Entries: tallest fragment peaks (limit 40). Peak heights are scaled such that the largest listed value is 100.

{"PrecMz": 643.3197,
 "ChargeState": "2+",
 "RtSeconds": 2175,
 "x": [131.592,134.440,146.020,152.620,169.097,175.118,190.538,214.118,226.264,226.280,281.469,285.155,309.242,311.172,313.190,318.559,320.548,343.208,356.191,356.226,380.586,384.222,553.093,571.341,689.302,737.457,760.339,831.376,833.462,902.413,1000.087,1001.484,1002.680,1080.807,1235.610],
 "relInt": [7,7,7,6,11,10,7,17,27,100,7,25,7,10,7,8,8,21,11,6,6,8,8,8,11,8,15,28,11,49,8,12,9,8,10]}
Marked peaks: y9 = 902.41; y8 = 831.38; b4 = 285.16; y3 = 343.21; b3 = 214.12; y7 = 760.34; y10 = 1001.48; y6 = 689.30; y1 = 175.12; b5 = 384.22; a5 = 356.23
Peptide call: AAAAVAAAAC(+57.02)DPAR
Confidence: firm
Modified residues: carbamidomethylation on C10
Molecular formula: C52H88N18O18S
Error: +0.3 ppm
Bonds covered: 8 of 13
From protein: SAP domain-containing protein (CHLRE_15g635650v5, A0A0M5MUP5)
Position in protein: 599-612
Protein's organism: Chlamydomonas reinhardtii
Precursor neutral mass: 1284.625 Da

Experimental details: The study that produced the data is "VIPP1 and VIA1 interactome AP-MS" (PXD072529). The study's record names Synechocystis sp. PCC 6803 and Chlamydomonas reinhardtii. Sample details: extract: co-immunoprecipitation eluate, in-gel trypsin digest. Protein cleavage by trypsin. Peptides were fragmented with HCD.